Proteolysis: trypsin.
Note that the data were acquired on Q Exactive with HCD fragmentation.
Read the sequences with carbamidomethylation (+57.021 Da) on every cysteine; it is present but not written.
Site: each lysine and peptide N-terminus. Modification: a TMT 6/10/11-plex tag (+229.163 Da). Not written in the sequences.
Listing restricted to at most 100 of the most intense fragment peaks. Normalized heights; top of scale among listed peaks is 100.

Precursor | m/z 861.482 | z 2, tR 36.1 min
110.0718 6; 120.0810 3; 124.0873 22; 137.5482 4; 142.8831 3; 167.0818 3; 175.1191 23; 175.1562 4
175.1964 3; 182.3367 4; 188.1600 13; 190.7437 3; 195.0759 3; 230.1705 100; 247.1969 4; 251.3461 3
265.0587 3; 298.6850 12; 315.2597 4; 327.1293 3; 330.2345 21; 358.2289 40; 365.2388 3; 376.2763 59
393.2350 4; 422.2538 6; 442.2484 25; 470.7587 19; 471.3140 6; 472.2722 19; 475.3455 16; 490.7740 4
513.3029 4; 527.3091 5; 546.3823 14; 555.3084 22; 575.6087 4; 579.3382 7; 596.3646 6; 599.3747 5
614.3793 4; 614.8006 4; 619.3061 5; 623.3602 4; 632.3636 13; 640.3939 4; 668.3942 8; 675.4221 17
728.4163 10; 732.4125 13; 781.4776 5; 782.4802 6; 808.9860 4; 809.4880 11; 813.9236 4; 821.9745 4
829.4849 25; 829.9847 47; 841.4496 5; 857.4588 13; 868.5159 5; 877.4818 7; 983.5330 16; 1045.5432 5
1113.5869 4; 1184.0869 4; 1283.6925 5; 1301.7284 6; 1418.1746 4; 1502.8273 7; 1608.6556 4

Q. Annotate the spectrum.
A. 230.1705 (intact tag), 330.2345 (a1), 358.2289 (b1), 376.2763 (y1), 472.2722 (b2), 475.3455 (y2), 546.3823 (y3), 555.3084 (b3-CH4SO), 619.3061 (b3), 668.3942 (b4-CH4SO), 675.4221 (y4), 781.4776 (b5-CH4SO), 829.4849 (prec-CH4SO^2), 829.9847 (prec-CH4SO^2 iso1), 877.4818 (y6), 983.5330 (b7-CH4SO)

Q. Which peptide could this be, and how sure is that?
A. {"QNM[Oxidation]ILSDEAVK": "99%"}